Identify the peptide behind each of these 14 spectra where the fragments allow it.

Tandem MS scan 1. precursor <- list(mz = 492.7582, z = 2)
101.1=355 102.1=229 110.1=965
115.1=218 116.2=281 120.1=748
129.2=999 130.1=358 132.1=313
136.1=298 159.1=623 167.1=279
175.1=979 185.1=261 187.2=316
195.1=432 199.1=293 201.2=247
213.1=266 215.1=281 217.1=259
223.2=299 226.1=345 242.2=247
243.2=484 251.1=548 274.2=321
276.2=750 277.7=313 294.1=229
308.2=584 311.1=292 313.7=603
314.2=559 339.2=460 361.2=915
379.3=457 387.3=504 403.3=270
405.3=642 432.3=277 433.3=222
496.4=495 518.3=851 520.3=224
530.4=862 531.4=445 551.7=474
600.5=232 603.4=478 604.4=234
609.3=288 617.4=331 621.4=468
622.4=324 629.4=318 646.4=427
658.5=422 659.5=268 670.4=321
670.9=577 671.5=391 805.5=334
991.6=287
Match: (-17.03)-QNLQLETR
Probability: 99%
Chemical formula: C41H69N13O15; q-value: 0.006; Protein match: Periplakin (PPL, O60437)
Fragment assignments:
175.1 → y1
226.1 → b2
276.2 → y2
311.1 → a3
339.2 → b3
405.3 → y3
518.3 → y4
646.4 → y5

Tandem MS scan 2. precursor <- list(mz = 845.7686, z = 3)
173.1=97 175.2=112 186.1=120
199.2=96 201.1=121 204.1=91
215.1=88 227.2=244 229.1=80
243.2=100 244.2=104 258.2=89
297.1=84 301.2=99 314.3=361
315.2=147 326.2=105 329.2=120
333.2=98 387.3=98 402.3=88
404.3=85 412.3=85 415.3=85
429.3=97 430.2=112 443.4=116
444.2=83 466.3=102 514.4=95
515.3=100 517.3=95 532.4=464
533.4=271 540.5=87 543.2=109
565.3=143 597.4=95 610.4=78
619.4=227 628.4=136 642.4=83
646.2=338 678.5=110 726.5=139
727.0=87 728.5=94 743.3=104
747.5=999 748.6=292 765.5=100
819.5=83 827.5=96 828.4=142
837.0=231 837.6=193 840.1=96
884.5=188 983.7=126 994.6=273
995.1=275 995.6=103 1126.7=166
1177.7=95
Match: C(+57.02)ATSKPAFFAEKLHQAMKGVGTR
Probability: 90%
Chemical formula: C111H179N33O31S2; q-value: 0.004; Protein match: Annexin A1 (ANXA1, P04083)
Fragment assignments:
175.2 → y1
204.1 → a2
258.2 → y2-H2O
314.3 → b6-H2O++
333.2 → y3
532.4 → b10-H2O++
628.4 → b6-NH3
726.5 → b13++
819.5 → y8
837.0 → y15++
840.1 → prec-H2O+++
994.6 → y18++

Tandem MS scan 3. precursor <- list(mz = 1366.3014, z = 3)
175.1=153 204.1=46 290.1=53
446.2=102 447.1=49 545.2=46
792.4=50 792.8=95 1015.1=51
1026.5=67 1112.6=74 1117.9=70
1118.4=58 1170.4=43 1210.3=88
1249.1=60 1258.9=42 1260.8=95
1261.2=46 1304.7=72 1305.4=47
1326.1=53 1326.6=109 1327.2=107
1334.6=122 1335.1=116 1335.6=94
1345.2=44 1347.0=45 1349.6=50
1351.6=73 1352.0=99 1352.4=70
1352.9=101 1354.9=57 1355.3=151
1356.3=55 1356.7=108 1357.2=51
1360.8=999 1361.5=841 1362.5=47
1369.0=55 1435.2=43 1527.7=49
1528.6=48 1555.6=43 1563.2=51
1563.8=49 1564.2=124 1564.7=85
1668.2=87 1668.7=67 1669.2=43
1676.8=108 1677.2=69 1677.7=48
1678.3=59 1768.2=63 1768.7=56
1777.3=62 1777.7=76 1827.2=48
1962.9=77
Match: WMQVSNPEAGETVPGGQAQTGASTESGRQEWSSTHPRR
Probability: 90%
Chemical formula: C170H262N56O61S; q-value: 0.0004; Protein match: Cornulin (CRNN, Q9UBG3)
Fragment assignments:
175.1 → y1
290.1 → a2
446.2 → b3
545.2 → b4
792.8 → y13++ or b15++
1015.1 → y18++
1260.8 → y36+++
1334.6 → y25++
1563.2 → y30++
1768.7 → b17

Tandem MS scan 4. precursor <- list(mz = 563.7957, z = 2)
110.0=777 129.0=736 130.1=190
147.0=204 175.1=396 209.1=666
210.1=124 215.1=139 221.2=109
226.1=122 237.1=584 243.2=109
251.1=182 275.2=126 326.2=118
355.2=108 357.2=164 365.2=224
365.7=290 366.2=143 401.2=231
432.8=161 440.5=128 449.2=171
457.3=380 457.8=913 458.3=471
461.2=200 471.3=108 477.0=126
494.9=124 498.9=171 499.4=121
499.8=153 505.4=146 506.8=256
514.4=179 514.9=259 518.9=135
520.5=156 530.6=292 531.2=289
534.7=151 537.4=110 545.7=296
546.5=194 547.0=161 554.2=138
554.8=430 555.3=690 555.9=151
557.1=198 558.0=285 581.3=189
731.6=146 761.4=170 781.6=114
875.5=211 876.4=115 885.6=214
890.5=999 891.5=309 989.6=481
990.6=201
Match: not identified

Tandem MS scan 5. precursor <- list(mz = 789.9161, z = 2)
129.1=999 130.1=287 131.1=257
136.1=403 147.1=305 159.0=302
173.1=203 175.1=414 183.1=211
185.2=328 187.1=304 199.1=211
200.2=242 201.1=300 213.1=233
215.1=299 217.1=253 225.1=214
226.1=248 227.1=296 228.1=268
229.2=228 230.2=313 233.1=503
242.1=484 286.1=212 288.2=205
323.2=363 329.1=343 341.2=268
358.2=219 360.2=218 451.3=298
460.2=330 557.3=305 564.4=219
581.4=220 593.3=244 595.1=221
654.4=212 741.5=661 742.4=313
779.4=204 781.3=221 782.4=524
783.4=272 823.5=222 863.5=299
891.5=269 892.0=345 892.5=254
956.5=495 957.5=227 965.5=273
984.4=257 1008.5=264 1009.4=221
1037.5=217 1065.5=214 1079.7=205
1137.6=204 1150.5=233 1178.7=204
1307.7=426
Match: TPAMSSSSSSRVLLR
Probability: 20%
Next best: AASSLLANLWQYNK (confidence 5%); other (confidence 75%)
Another sequence also explains some of the peaks.
Fragment assignments (best match):
175.1 → y1
199.1 → b2
242.1 → a3
288.2 → y2
460.2 → a5
557.3 → b6-H2O
1079.7 → b11
1178.7 → y11

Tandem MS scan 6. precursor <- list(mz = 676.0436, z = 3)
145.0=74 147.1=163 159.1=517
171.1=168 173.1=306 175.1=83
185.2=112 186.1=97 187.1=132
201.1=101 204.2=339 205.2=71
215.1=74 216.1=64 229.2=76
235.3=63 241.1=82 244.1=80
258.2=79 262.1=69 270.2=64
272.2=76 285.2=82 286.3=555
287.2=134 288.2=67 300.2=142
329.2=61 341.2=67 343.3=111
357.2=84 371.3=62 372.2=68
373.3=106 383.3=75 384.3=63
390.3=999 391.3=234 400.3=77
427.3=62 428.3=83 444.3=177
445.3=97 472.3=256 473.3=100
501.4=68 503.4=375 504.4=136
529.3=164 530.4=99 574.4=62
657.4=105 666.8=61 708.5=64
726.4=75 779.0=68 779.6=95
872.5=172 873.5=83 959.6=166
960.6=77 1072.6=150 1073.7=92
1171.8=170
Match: not identified

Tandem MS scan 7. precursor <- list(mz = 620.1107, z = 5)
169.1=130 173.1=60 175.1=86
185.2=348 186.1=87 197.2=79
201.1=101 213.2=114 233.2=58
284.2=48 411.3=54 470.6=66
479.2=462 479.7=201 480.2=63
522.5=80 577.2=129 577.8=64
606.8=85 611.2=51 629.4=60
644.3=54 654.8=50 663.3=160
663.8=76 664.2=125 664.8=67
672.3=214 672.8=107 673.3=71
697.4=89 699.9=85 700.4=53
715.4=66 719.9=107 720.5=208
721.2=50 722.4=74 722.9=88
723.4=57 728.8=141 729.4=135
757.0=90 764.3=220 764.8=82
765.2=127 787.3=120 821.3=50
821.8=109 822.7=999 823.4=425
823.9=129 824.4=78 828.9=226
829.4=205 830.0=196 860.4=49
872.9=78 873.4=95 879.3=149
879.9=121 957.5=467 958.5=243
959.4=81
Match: YKHPSHDYDISLAELSSPVPYTNAVHR
Probability: 90%
Chemical formula: C139H206N38O43; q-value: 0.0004; Protein match: Transmembrane protease serine 11E (TMPRSS11E, Q9UL52)
Fragment assignments:
175.1 → y1
479.2 → y8++
672.3 → b11++
697.4 → y6
721.2 → y13++
722.4 → a6
728.8 → b12++
764.3 → b13++
828.9 → b14++ or y22+++
860.4 → y7
957.5 → y8
958.5 → y8 M+1

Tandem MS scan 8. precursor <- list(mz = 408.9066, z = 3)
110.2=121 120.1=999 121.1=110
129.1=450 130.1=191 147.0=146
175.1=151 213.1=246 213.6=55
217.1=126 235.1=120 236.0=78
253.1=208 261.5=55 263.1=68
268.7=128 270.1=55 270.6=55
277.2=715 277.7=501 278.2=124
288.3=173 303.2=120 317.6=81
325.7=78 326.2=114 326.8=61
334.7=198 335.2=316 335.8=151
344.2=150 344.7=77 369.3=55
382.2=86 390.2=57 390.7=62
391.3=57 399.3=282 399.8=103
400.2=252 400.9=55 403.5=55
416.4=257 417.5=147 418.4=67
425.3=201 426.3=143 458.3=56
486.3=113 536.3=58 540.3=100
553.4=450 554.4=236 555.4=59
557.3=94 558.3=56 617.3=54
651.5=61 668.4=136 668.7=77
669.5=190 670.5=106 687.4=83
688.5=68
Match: FLIKAPEGPPR
Probability: 40%
Next best: other (confidence 60%)
Fragment assignments:
120.1 → imm. F
175.1 → y1
369.3 → y3

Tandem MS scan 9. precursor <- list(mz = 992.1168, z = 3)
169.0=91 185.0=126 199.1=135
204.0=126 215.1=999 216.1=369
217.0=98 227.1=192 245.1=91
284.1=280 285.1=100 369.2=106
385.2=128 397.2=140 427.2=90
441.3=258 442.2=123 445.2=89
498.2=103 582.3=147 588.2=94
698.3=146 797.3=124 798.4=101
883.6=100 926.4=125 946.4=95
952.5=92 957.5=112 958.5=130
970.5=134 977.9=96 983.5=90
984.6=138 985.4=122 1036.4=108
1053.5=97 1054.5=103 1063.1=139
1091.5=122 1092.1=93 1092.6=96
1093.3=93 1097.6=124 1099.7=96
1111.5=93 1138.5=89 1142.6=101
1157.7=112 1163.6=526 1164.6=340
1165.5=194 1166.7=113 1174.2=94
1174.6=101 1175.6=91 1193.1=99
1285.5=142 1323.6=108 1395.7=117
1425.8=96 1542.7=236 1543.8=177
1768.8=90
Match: no confident match

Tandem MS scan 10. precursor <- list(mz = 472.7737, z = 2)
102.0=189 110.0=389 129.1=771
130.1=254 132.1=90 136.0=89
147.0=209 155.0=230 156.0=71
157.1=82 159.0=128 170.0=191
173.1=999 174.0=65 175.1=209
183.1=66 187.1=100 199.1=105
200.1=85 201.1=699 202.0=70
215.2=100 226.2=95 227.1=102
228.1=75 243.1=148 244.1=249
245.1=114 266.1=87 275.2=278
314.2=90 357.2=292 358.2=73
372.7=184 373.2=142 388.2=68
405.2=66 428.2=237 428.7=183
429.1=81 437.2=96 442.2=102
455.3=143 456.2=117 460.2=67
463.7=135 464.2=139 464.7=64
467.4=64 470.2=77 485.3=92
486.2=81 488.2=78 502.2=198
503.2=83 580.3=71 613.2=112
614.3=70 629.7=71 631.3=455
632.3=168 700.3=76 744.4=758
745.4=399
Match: unassigned

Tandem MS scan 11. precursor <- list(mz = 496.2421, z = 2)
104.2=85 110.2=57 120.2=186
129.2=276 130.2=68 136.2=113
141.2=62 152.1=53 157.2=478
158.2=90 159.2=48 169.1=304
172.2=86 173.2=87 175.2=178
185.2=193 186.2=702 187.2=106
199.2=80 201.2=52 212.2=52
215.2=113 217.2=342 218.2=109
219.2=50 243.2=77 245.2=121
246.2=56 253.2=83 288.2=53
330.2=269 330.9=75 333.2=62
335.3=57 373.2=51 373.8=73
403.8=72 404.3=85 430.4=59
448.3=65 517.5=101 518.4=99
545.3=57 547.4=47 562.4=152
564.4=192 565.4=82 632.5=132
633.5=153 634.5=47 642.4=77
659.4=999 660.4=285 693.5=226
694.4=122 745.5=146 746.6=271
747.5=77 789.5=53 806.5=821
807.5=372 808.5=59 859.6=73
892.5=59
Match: GQFPNLC(+57.02)R
Probability: 95%
Chemical formula: C42H66N14O12S; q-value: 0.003; Protein match: Lactotransferrin (LTF, P02788)
Fragment assignments:
120.2 → imm. F
157.2 → y1-H2O
169.1 → b2-NH3
175.2 → y1
186.2 → b2
330.2 → y5++
333.2 → b3
335.3 → y2
403.8 → y6++
448.3 → y3
545.3 → y4-NH3
562.4 → y4
642.4 → y5-NH3
659.4 → y5
660.4 → y5 M+1
806.5 → y6
807.5 → y6 M+1

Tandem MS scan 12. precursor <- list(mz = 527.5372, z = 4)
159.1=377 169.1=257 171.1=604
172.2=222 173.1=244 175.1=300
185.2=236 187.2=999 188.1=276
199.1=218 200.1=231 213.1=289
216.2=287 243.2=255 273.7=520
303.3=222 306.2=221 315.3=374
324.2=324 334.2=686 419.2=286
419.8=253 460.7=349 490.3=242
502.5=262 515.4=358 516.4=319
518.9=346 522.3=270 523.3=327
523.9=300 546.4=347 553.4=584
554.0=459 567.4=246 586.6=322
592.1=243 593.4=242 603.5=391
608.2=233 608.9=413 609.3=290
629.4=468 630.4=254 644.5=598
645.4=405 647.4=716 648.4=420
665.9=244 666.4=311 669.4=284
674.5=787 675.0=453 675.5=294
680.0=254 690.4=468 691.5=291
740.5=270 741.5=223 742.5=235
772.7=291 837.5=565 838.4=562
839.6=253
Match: unassigned

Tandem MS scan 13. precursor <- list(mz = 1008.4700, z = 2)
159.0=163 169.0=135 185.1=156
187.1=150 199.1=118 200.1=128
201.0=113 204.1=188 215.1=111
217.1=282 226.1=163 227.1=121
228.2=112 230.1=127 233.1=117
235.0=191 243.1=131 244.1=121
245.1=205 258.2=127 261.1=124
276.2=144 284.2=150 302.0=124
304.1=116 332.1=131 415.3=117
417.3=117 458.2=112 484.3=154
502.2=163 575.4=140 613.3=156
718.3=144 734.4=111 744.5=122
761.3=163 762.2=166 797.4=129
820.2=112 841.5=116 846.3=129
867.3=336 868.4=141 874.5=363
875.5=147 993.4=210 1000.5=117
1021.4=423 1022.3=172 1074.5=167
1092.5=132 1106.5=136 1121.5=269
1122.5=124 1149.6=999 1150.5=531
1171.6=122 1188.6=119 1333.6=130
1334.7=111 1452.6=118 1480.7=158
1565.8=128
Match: unassigned

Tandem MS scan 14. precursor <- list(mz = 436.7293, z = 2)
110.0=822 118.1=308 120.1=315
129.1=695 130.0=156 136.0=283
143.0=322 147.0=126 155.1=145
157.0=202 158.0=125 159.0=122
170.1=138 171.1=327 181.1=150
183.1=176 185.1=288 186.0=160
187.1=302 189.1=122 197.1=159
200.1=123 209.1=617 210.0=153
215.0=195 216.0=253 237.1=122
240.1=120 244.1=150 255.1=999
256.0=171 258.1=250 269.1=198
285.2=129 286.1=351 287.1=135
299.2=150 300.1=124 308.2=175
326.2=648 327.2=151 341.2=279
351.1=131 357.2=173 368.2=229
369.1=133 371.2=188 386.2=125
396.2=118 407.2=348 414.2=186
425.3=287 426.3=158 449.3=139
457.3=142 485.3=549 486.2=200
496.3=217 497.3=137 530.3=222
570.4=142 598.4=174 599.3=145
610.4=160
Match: not identified

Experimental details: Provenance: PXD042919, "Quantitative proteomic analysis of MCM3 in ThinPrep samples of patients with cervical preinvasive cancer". This sample is of Homo sapiens origin. Pilot clinical proteomics study testing whether proteins measured in residual ThinPrep cervical cytology samples (notably MCM3 and EVPL) can discriminate women with no lesion (NILM), ASC-US and low-grade lesion or worse (≥LSIL). These runs are the label-free DDA shotgun analyses of individual patient ThinPrep samples, measured in monthly batches on two Orbitrap instruments; targeted PRM was used for quantification. Proteins were subjected to digestion with trypsin. Fragment tolerance: 0.5 m/z.